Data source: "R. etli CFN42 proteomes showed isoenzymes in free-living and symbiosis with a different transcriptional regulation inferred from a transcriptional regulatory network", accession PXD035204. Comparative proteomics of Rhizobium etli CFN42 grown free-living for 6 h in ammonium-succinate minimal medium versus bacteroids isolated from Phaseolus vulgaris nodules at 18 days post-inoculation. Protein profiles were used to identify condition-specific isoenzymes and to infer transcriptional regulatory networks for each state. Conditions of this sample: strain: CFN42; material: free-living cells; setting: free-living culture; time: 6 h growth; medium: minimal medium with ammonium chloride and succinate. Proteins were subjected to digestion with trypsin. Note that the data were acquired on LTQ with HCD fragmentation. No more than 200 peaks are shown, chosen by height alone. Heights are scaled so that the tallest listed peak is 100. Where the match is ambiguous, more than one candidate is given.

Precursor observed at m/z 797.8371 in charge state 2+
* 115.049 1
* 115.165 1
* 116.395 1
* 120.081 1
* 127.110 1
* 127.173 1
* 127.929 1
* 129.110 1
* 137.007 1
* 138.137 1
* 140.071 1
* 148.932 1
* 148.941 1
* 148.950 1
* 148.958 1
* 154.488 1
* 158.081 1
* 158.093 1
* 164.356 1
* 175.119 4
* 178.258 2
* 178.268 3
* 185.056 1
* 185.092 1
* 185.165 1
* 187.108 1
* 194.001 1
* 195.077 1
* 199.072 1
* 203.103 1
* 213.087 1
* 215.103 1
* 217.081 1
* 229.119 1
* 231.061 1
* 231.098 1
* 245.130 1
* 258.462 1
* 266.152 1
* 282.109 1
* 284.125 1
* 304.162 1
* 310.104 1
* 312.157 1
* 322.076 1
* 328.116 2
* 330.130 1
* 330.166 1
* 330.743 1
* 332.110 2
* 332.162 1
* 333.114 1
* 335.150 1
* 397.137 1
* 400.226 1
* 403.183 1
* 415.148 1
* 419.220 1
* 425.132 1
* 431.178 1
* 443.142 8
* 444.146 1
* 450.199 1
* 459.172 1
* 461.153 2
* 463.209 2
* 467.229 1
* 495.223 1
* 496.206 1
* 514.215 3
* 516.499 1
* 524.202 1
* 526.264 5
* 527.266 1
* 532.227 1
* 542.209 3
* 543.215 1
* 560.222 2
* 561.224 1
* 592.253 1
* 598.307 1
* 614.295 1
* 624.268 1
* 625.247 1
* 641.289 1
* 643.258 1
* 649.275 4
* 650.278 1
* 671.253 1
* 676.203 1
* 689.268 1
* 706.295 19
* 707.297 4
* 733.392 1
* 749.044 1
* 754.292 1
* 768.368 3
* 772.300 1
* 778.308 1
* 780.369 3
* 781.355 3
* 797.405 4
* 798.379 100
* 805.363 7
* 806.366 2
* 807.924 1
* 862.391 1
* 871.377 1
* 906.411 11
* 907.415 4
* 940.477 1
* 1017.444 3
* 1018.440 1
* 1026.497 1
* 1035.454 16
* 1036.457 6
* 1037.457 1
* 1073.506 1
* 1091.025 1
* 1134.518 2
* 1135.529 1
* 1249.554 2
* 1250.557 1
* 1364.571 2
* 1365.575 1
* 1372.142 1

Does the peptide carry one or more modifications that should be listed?
Yes, it bears carbamidomethylation on C13.

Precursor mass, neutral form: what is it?
Computed: 1593.660 Da. Method: (m/z − 1.00728) × 2.

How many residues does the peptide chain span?
14 residues.

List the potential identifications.
ETDDVETVGGEQC[Carbamidomethyl]R
Match confidence: 99%
Could also be: none in contention

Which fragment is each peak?
y1 (175.119) | y2 (335.150) | y3 (463.209) | y4 (592.253) | y5 (649.275) | y6 (706.295) | y7 (805.363) | y7^2+ (403.183) | y8 (906.411) | y9 (1035.454) | y10 (1134.518) | y11 (1249.554) | y12 (1364.571) | b2 (231.098) | b4 (461.153) | b5 (560.222) | b6 (689.268) | y1-NH3 (158.093) | y9-H2O (1017.444) | b2-H2O (213.087) | b3-H2O (328.116) | b4-H2O (443.142) | b5-H2O (542.209) | b6-H2O (671.253) | b7-H2O (772.300) | b8-H2O (871.377) | a2 (203.103) | a5 (532.227) | internal GG (115.049) | internal DV-CO (187.108) | internal TD-H2O (199.072) | internal DV (215.103) | internal TD (217.081) | internal VE (229.119) | internal DD (231.061) | internal VET-H2O (312.157) | internal DDV (330.130) | internal VET (330.166) | internal TDD (332.110) | internal TDDV (431.178) | internal DDVE (459.172) | internal TDD isotope (333.114) | b4-H2O isotope (444.146) | b5-H2O isotope (543.215) | b5 isotope (561.224) | y5 isotope (650.278) | y6 isotope (707.297) | y7 isotope (806.366) | y8 isotope (907.415) | y9-H2O isotope (1018.440) | y9 isotope (1036.457) | y9 2nd isotope (1037.457) | y10 isotope (1135.529) | y11 isotope (1250.557) | y12 isotope (1365.575)

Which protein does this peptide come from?
Hypothetical conserved protein (RHE_CH01039, Q2KBD8), residues 114 to 127.

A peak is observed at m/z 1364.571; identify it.
Ion y12 is the peak at m/z 1364.571: the last 12 residues (DDVETVGGEQCR), charge 1+.

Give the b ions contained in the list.
b2, b4, b5 and b6.